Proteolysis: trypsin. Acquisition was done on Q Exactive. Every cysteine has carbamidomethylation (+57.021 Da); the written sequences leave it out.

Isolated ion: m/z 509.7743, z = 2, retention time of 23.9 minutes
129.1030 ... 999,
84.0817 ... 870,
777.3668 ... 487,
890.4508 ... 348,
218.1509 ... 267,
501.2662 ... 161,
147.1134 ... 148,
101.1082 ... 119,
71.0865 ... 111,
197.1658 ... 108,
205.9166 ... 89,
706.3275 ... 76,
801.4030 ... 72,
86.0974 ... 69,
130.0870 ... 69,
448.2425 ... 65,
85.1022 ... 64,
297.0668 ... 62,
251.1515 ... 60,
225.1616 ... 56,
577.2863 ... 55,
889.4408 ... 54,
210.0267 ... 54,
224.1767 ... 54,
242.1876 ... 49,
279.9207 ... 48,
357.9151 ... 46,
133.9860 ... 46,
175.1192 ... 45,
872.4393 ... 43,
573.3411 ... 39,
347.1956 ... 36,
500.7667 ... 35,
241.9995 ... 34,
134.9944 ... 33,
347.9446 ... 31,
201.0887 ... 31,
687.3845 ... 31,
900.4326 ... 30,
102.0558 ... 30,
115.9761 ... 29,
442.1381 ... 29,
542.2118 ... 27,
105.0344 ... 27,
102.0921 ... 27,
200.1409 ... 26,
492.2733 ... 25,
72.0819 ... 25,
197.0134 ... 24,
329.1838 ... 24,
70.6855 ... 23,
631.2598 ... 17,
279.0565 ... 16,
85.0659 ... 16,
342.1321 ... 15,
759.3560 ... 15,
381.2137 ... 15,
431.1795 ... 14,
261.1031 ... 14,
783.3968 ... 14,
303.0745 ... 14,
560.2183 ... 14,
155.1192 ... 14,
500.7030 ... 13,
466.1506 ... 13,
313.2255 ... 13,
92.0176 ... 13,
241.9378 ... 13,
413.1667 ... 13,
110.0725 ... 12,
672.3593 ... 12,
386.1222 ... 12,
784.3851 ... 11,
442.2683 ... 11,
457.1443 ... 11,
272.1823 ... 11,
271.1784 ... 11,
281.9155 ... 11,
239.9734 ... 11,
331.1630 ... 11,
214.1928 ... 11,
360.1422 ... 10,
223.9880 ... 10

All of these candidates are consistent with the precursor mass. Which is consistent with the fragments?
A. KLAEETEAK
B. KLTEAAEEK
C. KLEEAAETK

Answer: A, KLAEETEAK. Matched b and y ions stand at 14 for A, 5 for B and 6 for C.

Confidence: very strong
Fragment annotation: 147.1134 -> y1; 218.1509 -> y2; 347.1956 -> y3; 448.2425 -> y4; 577.2863 -> y5; 706.3275 -> y6; 777.3668 -> y7; 890.4508 -> y8; 242.1876 -> b2; 313.2255 -> b3; 442.2683 -> b4; 672.3593 -> b6; 801.4030 -> b7; 872.4393 -> b8; 129.1030 -> y1-H2O; 130.0870 -> y1-NH3; 200.1409 -> y2-H2O; 329.1838 -> y3-H2O; 759.3560 -> y7-H2O; 224.1767 -> b2-H2O; 225.1616 -> b2-NH3; 783.3968 -> b7-H2O; 101.1082 -> a1; 214.1928 -> a2; 500.7667 -> precursor-H2O 2+; 501.2662 -> precursor-NH3 2+; 342.1321 -> internal EET-H2O; 360.1422 -> internal EET; 431.1795 -> internal AEET; 84.0817 -> K-NH3 immonium; 86.0974 -> L/I immonium; 102.0558 -> E immonium